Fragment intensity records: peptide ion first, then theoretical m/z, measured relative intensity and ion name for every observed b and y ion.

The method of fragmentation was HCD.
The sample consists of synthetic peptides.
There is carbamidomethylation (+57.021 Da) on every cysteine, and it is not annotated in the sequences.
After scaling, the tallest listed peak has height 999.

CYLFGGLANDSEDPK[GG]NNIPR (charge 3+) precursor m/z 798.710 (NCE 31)
(175.12 90) y1
(272.17 759) y2
(324.10 999) b2
(385.26 110) y3
(437.19 719) b3
(476.77 549) y7++
(499.30 130) y4
(534.28 40) y8++
(584.25 50) b4
(613.34 220) y5
(641.28 10) b5
(642.32 20) y10++
(698.30 50) b6
(699.83 40) y11++
(756.86 100) y12++
(792.37 110) y13++
(811.38 40) b7
(848.92 70) y14++
(855.48 60) y6
(877.43 80) y15++
(882.42 20) b8
(905.94 220) y16++
(952.53 949) y7
(979.47 250) y17++
(1036.01 110) y18++
(1067.56 240) y8
(1111.49 20) b10
(1196.60 110) y9
(1283.63 180) y10
(1398.66 100) y11
(1512.70 110) y12
(1583.74 60) y13

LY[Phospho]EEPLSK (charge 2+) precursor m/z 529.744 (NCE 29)
(147.11 180) y1
(234.14 490) y2
(347.23 50) y3
(357.12 629) b2
(444.28 739) y4
(486.16 310) b3
(573.32 160) y5
(615.21 450) b4
(702.37 739) y6
(712.26 130) b5
(825.34 90) b6
(912.38 30) b7
(945.40 999) y7

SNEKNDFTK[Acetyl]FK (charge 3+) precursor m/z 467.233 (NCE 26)
(147.11 60) y1
(202.08 160) b2
(232.65 20) y3++
(283.17 70) y4++
(294.18 260) y2
(331.12 30) b3
(344.65 70) b6++
(356.71 50) y5++
(459.22 20) b4
(464.29 430) y3
(535.29 90) y8++
(565.33 999) y4
(573.26 40) b5
(599.81 170) y9++
(656.83 140) y10++
(688.29 360) b6
(712.40 150) y5
(827.43 60) y6
(835.36 40) b7
(941.47 110) y7

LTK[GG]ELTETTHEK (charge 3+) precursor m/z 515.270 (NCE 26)
(147.11 110) y1
(215.14 290) b2
(276.16 100) y2
(308.16 190) y5++
(350.21 70) b5++
(372.68 150) y6++
(400.73 180) b6++
(413.21 110) y3
(423.20 300) y7++
(457.28 90) b3
(465.25 100) b7++
(479.75 110) y8++
(514.26 340) y4
(515.77 759) b8++
(544.27 130) y9++
(586.32 260) b4
(615.31 769) y5
(634.83 90) b10++
(665.34 939) y10++
(699.40 290) b5
(715.86 999) y11++
(744.35 689) y6
(800.45 160) b6
(845.40 430) y7
(929.49 100) b7
(958.48 90) y8
(1087.53 70) y9

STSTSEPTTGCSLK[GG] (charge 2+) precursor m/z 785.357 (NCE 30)
(189.09 180) b2
(261.16 440) y1
(276.12 20) b3
(374.24 140) y2
(377.17 40) b4
(461.27 100) y3
(464.20 20) b5
(489.24 30) y8++
(593.24 30) b6
(621.30 60) y4
(678.32 140) y5
(779.37 120) y6
(880.42 50) y7
(977.47 999) y8
(1106.51 70) y9
(1193.55 100) y10
(1294.59 40) y11
(1381.63 30) y12